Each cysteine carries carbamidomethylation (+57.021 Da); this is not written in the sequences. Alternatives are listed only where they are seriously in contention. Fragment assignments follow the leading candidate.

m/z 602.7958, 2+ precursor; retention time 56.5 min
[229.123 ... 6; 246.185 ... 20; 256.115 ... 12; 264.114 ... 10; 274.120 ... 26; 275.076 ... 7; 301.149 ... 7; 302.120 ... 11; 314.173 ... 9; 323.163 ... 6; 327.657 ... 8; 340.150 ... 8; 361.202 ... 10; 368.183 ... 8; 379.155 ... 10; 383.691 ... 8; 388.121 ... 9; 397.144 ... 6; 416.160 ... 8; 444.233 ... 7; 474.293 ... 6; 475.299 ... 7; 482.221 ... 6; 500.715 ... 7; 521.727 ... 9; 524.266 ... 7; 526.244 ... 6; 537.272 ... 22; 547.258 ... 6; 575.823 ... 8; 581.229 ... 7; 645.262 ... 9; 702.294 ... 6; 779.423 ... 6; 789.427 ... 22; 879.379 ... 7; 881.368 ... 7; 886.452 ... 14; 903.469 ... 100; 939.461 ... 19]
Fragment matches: y2 +VK = 246.185, y3 +D = 361.202, y4 +I = 474.293, y7 +SVE = 789.427, y8 +N = 903.469, b3 +DWN = 416.160, y8-NH3 = 886.452, a2 = 274.120, internal-NSV = 301.149
Ranking:
1) DWNSVEIDVK - 99%
Chemical formula: C53H81N13O19
Calculated monoisotopic mass: 1203.5772 Da
Precursor mass error: -0.1 ppm
Cleavages seen: 5 of 9
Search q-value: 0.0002
Protein match: Protein YgiW (ygiW, P0ADU6)
Organism: Escherichia coli
Precursor neutral mass: 1203.577 Da
Stretches of unproven order: D1-W2, S4-E6, V9-K10

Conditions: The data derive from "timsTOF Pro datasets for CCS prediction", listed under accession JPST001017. Sample: Escherichia coli. Tryptic digest of E. coli proteins, SCX StageTip fractionation, LC-MS/MS on timsTOF Pro with trapped ion mobility. The sample: run type: fraction series; extract: tryptic digest, SCX StageTip fractionation; fraction: SCX fraction 2. The proteins underwent trypsin digestion. Mass spectrometer used: timsTOF Pro.